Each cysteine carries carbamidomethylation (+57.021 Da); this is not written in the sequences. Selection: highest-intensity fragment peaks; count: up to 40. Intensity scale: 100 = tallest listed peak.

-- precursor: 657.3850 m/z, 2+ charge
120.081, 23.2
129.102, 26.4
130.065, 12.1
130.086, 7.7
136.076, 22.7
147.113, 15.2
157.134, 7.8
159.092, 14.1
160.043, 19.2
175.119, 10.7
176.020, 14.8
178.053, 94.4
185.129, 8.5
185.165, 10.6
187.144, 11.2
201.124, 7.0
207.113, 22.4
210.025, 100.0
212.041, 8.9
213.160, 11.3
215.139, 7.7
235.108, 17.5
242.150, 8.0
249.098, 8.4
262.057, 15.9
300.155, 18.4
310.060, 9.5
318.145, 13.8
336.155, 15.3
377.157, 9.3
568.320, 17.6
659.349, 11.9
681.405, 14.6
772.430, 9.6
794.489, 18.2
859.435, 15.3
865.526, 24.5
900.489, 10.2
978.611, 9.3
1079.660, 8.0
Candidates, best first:
- AYTLALLGNHLK | 0.99
Chemical formula: C61H100N16O16
Calculated mass: 1312.7503 Da
Share of listed intensity explained: 34%
Cleavages seen: 7 of 11
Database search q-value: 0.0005
Taxon: Homo sapiens
Observed mass: 1312.755 Da
Specificity: one end was not made by the enzyme
Residues whose order the peaks leave open: A1-Y2, G8-L11
What each peak is:
- 129.10: y1-H2O
- 130.09: y1-NH3
- 136.08: Imm-Y
- 147.11: y1
- 207.11: a2
- 235.11: b2
- 318.15: b3-H2O
- 336.16: b3
- 568.32: y5
- 681.41: y6
- 794.49: y7
- 865.53: y8
- 900.49: b9-NH3
- 978.61: y9
- 1079.66: y10

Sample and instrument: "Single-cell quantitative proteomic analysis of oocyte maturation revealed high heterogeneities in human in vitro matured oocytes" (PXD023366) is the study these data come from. Material from Homo sapiens was analysed. Single oocytes lysed in RapiGest, reduced with DTT, alkylated with iodoacetamide, digested with trypsin, desalted on StageTips; label-free LC-MS/MS on a Q Exactive HF. Proteins were subjected to digestion with trypsin. For these measurements the instrument was Q Exactive HF and fragmentation was done by HCD.